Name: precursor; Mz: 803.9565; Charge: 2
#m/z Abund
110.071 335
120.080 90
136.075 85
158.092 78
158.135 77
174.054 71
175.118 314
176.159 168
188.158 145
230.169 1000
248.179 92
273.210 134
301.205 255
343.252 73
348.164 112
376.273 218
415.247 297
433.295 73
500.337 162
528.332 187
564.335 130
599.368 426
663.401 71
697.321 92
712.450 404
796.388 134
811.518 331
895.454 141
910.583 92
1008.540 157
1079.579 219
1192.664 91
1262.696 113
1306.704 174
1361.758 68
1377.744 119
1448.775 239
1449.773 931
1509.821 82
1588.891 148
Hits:
1. [TMT6plex]-ANLALVVGTSSW[Trp->Kynurenin]R	strong
Chemical formula: C68[13C]4H120N19[15N]O21
Theoretical neutral mass: 1605.9041 Da
Intensity explained: 59%
Bonds covered: 8 of 12
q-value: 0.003
Taxon: Nematostella vectensis
Explained peaks: 158.092 y1-NH3; 175.118 y1; 230.169 intact tag; 273.210 a1; 301.205 b1; 348.164 y2-NH3; 415.247 b2; 500.337 a3; 528.332 b3; 599.368 b4; 697.321 y6; 712.450 b5; 796.388 y7; 811.518 b6; 895.454 y8; 910.583 b7; 1008.540 y9; 1079.579 y10; 1192.664 y11; 1306.704 y12

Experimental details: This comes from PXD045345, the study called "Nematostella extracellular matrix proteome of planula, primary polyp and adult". The biological material was derived from Nematostella vectensis. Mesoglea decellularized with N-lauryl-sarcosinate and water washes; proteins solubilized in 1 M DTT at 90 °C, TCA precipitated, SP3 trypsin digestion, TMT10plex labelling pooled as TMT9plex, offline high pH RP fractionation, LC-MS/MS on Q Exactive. Recorded for this sample: material: decellularized mesoglea (extracellular matrix). Digest: trypsin. The data come from Q Exactive.